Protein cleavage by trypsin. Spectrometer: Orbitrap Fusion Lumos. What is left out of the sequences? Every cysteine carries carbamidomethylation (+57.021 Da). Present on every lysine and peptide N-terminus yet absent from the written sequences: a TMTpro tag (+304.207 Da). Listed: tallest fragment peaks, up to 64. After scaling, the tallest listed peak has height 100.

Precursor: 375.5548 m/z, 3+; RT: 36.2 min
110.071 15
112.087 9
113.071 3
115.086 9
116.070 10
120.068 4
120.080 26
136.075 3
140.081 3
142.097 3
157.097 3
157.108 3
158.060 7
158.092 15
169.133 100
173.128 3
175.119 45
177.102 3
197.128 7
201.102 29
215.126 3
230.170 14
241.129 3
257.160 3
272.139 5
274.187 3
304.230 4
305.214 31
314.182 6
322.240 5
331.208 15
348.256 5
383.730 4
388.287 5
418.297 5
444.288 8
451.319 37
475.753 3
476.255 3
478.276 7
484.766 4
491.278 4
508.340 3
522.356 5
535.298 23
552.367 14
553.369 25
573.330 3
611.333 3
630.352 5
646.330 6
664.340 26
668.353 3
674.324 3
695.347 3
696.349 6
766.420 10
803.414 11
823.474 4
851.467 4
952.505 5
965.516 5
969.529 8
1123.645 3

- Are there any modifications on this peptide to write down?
  No, none to report.

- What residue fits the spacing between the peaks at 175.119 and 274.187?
  Spacing 99.068 -> valine (V), residue mass 99.068.

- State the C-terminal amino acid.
  R = arginine.

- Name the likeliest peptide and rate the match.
  REGFGVR (confidence 99%)

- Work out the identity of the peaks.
  175.119 y(1)+
274.187 y(2)+
331.208 y(3)+
478.276 y(4)+
535.298 y(5)+
664.340 y(6)+
851.467 b(5)+
157.108 y(1)-H2O+
158.092 y(1)-NH3+
257.160 y(2)-NH3+
314.182 y(3)-NH3+
646.330 y(6)-H2O+
573.330 b(2)-NH3+
630.352 b(3)-NH3+
823.474 a(5)+
112.087 imm(R-NH3)
120.080 imm(F)
305.214 whole tag

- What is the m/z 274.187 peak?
  m/z 274.187 is y(2)+: the last 2 residues (VR), charge 1+.

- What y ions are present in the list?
  y1, y2, y3, y4, y5 and y6.